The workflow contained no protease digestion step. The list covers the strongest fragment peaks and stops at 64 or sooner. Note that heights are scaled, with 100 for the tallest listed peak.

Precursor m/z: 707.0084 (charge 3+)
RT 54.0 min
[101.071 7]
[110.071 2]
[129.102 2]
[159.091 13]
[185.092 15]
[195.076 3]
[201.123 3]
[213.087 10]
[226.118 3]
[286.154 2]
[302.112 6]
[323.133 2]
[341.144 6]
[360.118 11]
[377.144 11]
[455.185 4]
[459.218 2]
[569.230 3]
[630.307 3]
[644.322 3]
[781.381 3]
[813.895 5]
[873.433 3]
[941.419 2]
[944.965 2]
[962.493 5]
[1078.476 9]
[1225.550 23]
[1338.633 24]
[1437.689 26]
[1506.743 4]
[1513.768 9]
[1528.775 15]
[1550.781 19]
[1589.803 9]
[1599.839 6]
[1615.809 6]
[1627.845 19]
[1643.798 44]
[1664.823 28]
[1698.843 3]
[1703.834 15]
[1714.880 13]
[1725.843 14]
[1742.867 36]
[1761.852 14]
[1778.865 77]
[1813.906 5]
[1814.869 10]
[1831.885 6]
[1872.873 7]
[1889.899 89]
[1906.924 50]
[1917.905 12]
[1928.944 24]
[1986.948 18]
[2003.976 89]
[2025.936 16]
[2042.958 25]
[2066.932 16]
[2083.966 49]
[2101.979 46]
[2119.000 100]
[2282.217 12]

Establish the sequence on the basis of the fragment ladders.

Precursor (3+) at m/z 707.0084: neutral mass 2118.003 Da.

The y series is read from the C-terminus and starts from water plus a proton (19.018):
y ion 377.144: +358.126 = a gap that this step does not resolve
y ion 941.419: +564.275 = a gap that this step does not resolve
y ion 1078.476: +137.057 = H
y ion 1225.550: +147.074 = F
y ion 1338.633: +113.083 = L/I
y ion 1437.689: +99.056 = V
y ion 1550.781: +113.092 = L/I
y ion 1664.823: +114.042 = N
y ion 1778.865: +114.042 = N
y ion 1906.924: +128.059 = Q
y ion 2003.976: +97.052 = P
Remainder from the last y ion to MH+: 115.03 = D

Starting from a proton (1.007), the b series reads from the N-terminus:
b2 213.087: +212.080 = a gap consistent with D + P
b3 341.144: +128.057 = Q
b4 455.185: +114.041 = N
b5 569.230: +114.045 = N
b7 781.381: +212.151 = a gap consistent with L/I + V
b ion 1506.743: +725.362 = a gap that this step does not resolve
b ion 1643.798: +137.055 = H
b ion 1742.867: +99.069 = V
b ion 1928.944: +186.077 = W
MH+ - H2O - last b ion: 172.06 = a gap consistent with D + G

The complement of y 941.419 lies 328.14 from b 1506.743: a gap that this step does not resolve

What the steps support is DPQNNLVLFH<gap 328.14>HVW<gap 172.06>; they leave the rest open. L stands for leucine or isoleucine, which have the same mass.

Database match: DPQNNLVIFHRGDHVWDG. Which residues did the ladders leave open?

328.14: RGD, 328.150 by calculation
172.06: DG, 172.048 by calculation
The peptide's calculated mass is 2118.003 Da.

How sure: 99%
Labelled peaks:
m/z 101.071: imm(Q)
m/z 110.071: imm(H)
m/z 159.091: imm(W)
m/z 185.092: a2
m/z 195.076: b2-H2O
m/z 213.087: b2
m/z 226.118: PQ internal
m/z 286.154: VW internal
m/z 302.112: WD internal
m/z 323.133: b3-H2O
m/z 341.144: b3
m/z 377.144: y3
m/z 455.185: b4
m/z 569.230: b5
m/z 781.381: b7
m/z 813.895: b14-NH3++
m/z 941.419: y8
m/z 944.965: y16-H2O++
m/z 1078.476: y9
m/z 1225.550: y10
m/z 1338.633: y11
m/z 1437.689: y12
m/z 1506.743: b13
m/z 1550.781: y13
m/z 1615.809: a14
m/z 1643.798: b14
m/z 1664.823: y14
m/z 1714.880: a15
m/z 1725.843: b15-NH3
m/z 1742.867: b15
m/z 1761.852: y15-NH3
m/z 1778.865: y15
m/z 1889.899: y16-NH3
m/z 1906.924: y16
m/z 1928.944: b16
m/z 1986.948: y17-NH3
m/z 2003.976: y17
m/z 2119.000: p